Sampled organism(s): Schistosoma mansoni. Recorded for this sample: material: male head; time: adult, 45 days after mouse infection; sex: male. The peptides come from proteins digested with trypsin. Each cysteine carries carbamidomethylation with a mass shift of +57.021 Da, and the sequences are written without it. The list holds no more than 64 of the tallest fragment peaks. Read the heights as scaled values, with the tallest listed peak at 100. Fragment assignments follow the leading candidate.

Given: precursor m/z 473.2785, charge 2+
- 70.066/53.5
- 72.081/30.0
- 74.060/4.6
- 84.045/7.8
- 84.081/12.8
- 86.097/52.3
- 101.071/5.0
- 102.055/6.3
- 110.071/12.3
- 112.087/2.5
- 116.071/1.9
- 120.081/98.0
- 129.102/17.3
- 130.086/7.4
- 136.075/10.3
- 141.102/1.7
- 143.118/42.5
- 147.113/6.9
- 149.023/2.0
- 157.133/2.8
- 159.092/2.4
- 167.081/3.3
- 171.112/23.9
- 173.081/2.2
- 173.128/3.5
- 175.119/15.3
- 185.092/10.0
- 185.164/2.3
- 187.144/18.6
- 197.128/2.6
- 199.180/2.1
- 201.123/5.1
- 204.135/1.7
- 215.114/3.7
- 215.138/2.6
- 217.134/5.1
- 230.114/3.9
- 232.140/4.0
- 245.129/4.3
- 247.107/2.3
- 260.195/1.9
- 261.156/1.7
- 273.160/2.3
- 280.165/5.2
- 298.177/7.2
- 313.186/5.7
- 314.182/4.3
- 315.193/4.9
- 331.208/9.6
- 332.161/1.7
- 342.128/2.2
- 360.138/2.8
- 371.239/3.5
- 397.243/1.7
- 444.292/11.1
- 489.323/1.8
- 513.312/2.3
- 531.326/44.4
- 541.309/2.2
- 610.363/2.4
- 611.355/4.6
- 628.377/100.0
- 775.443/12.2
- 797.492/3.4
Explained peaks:
m/z 147.113: y1
m/z 261.156: y2
m/z 314.182: b3
m/z 628.377: b6
m/z 129.102: y1-18
m/z 130.086: y1-17
m/z 610.363: b6-18
m/z 611.355: b6-17
m/z 72.081: imm V
m/z 84.045: imm Q-17
m/z 84.081: imm K-17
m/z 101.071: imm Q
Top candidate: KQGVKSGNK [45%]; or something else [55%]
Neutral mass: 944.542 Da